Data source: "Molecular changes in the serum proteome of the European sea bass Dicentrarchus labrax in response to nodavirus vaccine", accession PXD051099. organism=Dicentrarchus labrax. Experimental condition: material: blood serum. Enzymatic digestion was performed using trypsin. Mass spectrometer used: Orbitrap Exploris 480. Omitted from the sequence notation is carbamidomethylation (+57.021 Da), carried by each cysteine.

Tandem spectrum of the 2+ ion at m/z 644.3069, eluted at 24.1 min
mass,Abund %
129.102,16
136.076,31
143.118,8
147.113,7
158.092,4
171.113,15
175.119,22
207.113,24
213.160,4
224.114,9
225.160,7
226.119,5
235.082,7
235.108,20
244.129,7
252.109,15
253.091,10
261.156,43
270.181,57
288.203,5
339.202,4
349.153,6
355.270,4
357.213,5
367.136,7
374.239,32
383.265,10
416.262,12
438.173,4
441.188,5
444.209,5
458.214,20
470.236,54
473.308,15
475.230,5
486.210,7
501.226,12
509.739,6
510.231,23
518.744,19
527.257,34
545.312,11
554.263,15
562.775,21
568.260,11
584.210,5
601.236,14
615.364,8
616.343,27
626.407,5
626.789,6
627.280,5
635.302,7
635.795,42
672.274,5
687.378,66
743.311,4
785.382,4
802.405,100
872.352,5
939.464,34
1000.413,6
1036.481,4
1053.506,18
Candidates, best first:
* YANHDAAEQLR (prob. 0.99)
PTMs: none | Formula: C54H82N18O19 | Calculated monoisotopic mass: 1286.6004 Da | Share of listed intensity explained: 66% | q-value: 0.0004 | Protein: Inter-alpha-trypsin inhibitor heavy chain 2 (itih2, A0A8C4NZU9) | Taxon: Dicentrarchus labrax | Precursor neutral mass: 1286.599 Da | Cleavage: one end was not made by the enzyme
Fragment ions:
- 175.12: y1
- 288.20: y2
- 416.26: y3
- 616.34: y5
- 687.38: y6
- 802.41: y7
- 939.46: y8
- 470.24: y8++
- 1053.51: y9
- 527.26: y9++
- 562.78: y10++
- 235.11: b2
- 349.15: b3
- 486.21: b4
- 601.24: b5
- 672.27: b6
- 743.31: b7
- 872.35: b8
- 1000.41: b9
- 158.09: y1-NH3
- 785.38: y7-NH3
- 1036.48: y9-NH3
- 518.74: y9-NH3++
- 554.26: y10-NH3++
- 584.21: b5-NH3
- 207.11: a2
- 458.21: a4
- 635.30: precursor-H2O++
- 635.80: precursor-NH3++
- 224.11: NH-CO internal
- 252.11: NH internal
- 253.09: HD internal
- 367.14: NHD internal
- 438.17: ANHD internal
- 136.08: immonium Y